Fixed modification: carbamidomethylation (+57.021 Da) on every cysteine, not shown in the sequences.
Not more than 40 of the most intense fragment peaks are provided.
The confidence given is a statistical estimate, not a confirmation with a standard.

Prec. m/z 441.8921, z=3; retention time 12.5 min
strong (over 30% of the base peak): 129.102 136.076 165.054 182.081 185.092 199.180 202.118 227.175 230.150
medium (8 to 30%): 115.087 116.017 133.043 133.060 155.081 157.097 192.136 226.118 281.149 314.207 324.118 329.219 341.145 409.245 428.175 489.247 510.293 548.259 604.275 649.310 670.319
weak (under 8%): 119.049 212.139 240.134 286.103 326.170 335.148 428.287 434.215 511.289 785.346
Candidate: LISPQDCTKVY
Assignment confidence: 99%
Could also be: -
Calculated monoisotopic mass: 1322.6540 Da; Mass error: +0.3 ppm; Share of listed intensity explained: 60%; Bond coverage: 8 of 10; From protein: Kallikrein-7 (KLK7, P49862); Residues: 170-180; Species: Homo sapiens; Measured neutral mass: 1322.654 Da; Residues the ladder does not order: P4-Q5
Labelled peaks: imm. C(cam) (133.043), imm. Y (136.076), int SP-28 (157.097), y1 (182.081), int SP (185.092), a2 (199.180), int TK-18 (212.139), int PQ (226.118), b2 (227.175), int TK (230.150), y2 (281.149), b3 (314.207), int TKV (329.219), int PQD (341.145), y3 (409.245), int SPQD (428.175), int CTKV (489.247), y4 (510.293), y5 (670.319), y6 (785.346)
Looks chimeric with: EKPGVYTNVCR, 3+, precursor 441.56. Ions: y2 (335.148), y3 (434.215), b5 (511.289), y4 (548.259), y5 (649.310)

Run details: Organism of origin: Homo sapiens. Development of a multiplex selected reaction monitoring assay for 15 human tissue kallikreins using synthetic heavy-labeled peptides. Performance was tested on several mass spectrometers and on seminal plasma, sweat and cervico-vaginal fluid. Synthetic kallikrein peptides and digested biological samples (seminal plasma, sweat) analysed on Q Exactive Plus; KLK4 immunoenrichment of seminal plasma. The fragments were produced by HCD.